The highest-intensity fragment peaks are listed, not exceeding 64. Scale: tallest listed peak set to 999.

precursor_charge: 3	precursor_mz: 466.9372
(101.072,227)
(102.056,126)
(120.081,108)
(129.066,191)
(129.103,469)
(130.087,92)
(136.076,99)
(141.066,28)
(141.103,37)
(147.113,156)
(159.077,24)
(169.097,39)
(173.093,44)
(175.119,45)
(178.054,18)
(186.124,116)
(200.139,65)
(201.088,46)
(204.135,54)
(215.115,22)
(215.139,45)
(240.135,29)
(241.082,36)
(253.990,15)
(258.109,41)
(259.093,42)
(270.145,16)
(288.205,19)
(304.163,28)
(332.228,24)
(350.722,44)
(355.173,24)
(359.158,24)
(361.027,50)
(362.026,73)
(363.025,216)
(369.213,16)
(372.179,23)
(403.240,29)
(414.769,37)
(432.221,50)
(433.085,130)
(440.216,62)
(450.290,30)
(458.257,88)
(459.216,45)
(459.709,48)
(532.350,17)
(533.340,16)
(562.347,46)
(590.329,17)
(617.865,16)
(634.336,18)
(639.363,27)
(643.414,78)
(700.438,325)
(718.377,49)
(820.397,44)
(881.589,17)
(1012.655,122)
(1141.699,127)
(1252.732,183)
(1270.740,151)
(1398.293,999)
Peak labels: y1+ +K 147.113, y2+ +K[+57.0215] 332.228, y4+ +TV 532.350, y6+ +PA 700.438, y6++ 350.722, y7++ +K 414.769, y8++ +A 450.290, y9+ +L 1012.655, y10+ +E 1141.699, y11+ +E 1270.740, b2+ +GA 129.066, b3+ +E 258.109, y1-H2O+ 129.103, y1-NH3+ 130.087, y10-H2O++ 562.347, y11-H2O+ 1252.732, a2+ 101.072, internal-PAT 270.145, internal-PATV 369.213, internal-EEL 372.179, E immonium 102.056
Peptide: GAEELAKPATVK[+57.0215]K (confidence 75%)

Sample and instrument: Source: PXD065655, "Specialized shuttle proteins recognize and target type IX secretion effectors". Taxonomy: Flavobacterium johnsoniae. Cells cross-linked with DSSO, lysed in DDM, anti-GFP agarose pull-down, short SDS-PAGE stacking, in-gel trypsin digest; nanoLC C18 50 cm, Q Exactive Plus, data-dependent top-10 HCD, label-free quantification. Conditions of this sample: strain: CJ1827 (streptomycin-resistant derivative of ATCC 17061); material: cell lysate; medium: Casitone Yeast Extract (CYE); extract: anti-GFP co-immunoprecipitation after DSSO cross-linking. Proteolysis was carried out with trypsin. MS/MS acquired on Q Exactive Plus. Multiply charged fragments may be listed at their singly charged m/z, since the data were charge-deconvoluted.